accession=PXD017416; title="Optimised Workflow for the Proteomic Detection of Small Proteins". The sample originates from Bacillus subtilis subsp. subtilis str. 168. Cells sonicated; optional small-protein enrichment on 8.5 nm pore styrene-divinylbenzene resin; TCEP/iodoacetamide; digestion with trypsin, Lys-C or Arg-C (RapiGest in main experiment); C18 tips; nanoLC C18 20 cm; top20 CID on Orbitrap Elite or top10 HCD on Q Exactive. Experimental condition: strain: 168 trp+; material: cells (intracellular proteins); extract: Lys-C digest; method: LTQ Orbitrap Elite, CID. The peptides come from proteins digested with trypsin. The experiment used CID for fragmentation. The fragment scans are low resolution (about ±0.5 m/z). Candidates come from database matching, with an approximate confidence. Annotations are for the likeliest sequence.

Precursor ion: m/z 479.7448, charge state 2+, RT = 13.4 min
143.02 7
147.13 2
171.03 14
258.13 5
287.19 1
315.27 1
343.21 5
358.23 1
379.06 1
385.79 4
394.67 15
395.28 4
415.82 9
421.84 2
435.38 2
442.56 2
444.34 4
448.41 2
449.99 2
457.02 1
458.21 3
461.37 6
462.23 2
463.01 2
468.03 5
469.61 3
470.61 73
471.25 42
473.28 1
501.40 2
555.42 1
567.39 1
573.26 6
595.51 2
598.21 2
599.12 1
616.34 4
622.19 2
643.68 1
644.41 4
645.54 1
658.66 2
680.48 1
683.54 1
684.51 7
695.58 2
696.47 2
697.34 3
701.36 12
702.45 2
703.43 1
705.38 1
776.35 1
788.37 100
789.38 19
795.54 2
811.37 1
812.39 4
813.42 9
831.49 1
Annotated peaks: y3 +PVK = 343.21, y4 +D = 458.21, y5 +D = 573.26, y6 +A = 644.41, y7 +G = 701.36, y8 +S = 788.37, y8^2+ = 394.67, y9^2+ +V = 444.34, b2 +AV = 171.03, b3 +S = 258.13, b7 = 616.34, b9 +PV = 812.39, a2 = 143.02, prec-H2O^2+ = 470.61, y6 iso1 = 645.54, y7 iso1 = 702.45, y8 iso1 = 789.38
Leading candidate: AVSGADDPVK (99%)
Molecular formula: C40H67N11O16
Precursor mass error: -1.7 ppm
Share of listed intensity explained: 66%
Bond coverage: 8 of 9
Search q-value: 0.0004
From protein: Thiazole synthase (thiG, O31618)
Residues: 209-218
Precursor neutral mass: 957.475 Da
Termini: one end was not made by the enzyme